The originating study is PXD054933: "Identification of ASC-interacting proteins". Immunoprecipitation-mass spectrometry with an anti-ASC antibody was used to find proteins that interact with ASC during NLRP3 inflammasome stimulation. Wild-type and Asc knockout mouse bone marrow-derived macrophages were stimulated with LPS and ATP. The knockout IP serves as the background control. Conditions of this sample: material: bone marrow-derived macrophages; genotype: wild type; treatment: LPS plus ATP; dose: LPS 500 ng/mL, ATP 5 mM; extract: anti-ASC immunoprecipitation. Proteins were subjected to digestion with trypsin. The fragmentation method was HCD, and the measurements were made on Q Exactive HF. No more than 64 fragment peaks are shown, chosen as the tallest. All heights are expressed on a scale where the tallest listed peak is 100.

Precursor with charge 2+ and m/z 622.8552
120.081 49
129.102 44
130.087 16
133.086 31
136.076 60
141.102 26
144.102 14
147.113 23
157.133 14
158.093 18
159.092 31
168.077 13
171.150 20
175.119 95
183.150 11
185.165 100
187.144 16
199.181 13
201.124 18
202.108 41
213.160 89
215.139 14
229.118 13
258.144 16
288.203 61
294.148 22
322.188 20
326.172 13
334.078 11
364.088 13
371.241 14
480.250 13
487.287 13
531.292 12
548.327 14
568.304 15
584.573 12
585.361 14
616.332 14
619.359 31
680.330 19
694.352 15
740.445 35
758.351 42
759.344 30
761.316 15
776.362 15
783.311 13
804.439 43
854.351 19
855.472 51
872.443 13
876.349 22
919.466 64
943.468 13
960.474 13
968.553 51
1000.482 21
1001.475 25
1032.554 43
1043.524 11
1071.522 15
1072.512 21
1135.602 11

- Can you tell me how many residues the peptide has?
  Residues: 11.

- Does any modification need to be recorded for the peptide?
  Yes. Present: oxidation on M9.

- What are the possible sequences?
  VLLDGQALM[Oxidation]LR
Match probability: 99%

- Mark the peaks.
  y1 175.12, y2 288.20, y4 548.33, y5 619.36, y7 804.44, y8 919.47, y9 1032.55, b2 213.16, y1-17 158.09, y3-64 371.24, y4-17 531.29, y7-64 740.45, y8-64 855.47, y9-64 968.55, a2 185.17

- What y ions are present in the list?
  y1, y2, y4, y5, y7, y8 and y9.

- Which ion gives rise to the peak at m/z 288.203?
  m/z: 288.203 | Ion: y2 | Description: the last 2 residues (LR), charge 1+

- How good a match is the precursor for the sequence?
  theoretical_mz=622.8552; error=0.0 ppm.

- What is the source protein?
  Inhibitor of nuclear factor kappa-B kinase subunit epsilon (Ikbke, Q9R0T8), residues 433 to 443.